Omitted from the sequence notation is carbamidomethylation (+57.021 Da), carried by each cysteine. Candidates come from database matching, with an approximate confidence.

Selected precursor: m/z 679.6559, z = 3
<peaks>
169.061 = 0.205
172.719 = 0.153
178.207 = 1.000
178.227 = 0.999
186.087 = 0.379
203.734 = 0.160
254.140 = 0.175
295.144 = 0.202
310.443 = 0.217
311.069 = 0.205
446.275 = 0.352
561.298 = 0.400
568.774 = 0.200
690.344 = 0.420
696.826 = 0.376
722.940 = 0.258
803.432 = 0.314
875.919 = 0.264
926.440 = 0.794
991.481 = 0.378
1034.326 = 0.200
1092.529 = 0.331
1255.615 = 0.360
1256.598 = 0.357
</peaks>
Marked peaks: 446.275 is y3 +GK[+114.0429]K, 561.298 is y4 +D, 690.344 is y5 +E, 803.432 is y6 +L, 991.481 is y8 +GM, 1092.529 is y9 +T, 1255.615 is y10 +Y, 696.826 is y11(2+) +H, 875.919 is y14(2+) +CVV, 926.440 is y15(2+) +T, 186.087 is b2 +GQ, 169.061 is b2-NH3
Call: GQTCVVHYTGMLEDGK[+114.0429]K
Reliability: high, 98%
Also possible: n/a
Modified residues: a diglycine remnant of ubiquitin on K16
Intensity explained: 53%
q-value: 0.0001
From protein: Peptidyl-prolyl cis-trans isomerase FKBP1A (FKBP1A, P62942)
Position in protein: 20-36
Observed mass: 2035.946 Da
Residues the ladder does not order: G1-Q2, C4-V6, G10-M11, G15-K17

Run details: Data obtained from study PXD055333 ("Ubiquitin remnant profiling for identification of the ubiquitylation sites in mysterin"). Sample: Homo sapiens. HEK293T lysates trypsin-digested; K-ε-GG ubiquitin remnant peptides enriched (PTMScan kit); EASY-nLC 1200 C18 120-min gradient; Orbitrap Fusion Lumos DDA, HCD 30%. Sample details: strain: HEK293T; material: cells; genotype: mysterin RING finger and RZ finger mutant (H4014N/H4509A) overexpression; extract: K-ε-GG ubiquitin remnant peptide enrichment. Proteins were subjected to digestion with trypsin. Fragment spectra were generated by HCD and measured on Orbitrap Fusion Lumos.